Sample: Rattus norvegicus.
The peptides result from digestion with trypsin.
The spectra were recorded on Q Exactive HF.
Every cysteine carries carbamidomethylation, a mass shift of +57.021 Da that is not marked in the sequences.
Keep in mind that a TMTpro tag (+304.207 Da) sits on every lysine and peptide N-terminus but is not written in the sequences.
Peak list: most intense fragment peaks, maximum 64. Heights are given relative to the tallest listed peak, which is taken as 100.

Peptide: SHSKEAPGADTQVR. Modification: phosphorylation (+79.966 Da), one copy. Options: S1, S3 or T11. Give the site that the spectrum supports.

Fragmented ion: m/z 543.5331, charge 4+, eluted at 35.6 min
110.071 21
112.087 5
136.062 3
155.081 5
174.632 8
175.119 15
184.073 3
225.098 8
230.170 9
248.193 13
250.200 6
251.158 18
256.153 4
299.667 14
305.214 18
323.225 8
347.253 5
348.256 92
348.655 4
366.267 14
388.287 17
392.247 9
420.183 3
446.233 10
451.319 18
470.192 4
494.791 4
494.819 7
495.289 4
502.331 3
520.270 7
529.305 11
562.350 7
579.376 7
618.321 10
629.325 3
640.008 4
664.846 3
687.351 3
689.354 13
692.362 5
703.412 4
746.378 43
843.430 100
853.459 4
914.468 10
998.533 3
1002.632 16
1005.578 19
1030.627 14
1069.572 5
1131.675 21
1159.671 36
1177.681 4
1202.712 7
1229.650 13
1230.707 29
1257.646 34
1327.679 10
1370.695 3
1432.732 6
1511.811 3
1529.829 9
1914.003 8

Localized to S3: SHS[+79.9663]KEAPGADTQVR. The modification must be on S3, not on S1, to fit b1 at 392.247 and b2 at 529.305. The assignment to S3 agrees with y7 at 746.378, y8 at 843.430 and b5 at 1257.646, while the assignment to T11 does not.

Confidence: confident
Explained peaks:
y1	175.119
y5	618.321
y6	689.354
y7	746.378
y8	843.430
y9	914.468
b1	392.247
b2	529.305
b3(2+)	348.655
b5	1257.646
b5(2+)	629.325
b6(2+)	664.846
b2-18(2+)	256.153
b3-98(2+)	299.667
b4-98	1030.627
b5-98	1159.671
b6-98	1230.707
a5	1229.650
int PG	155.081
int KE	562.350
immonium H	110.071
immonium R-17	112.087
whole tag	305.214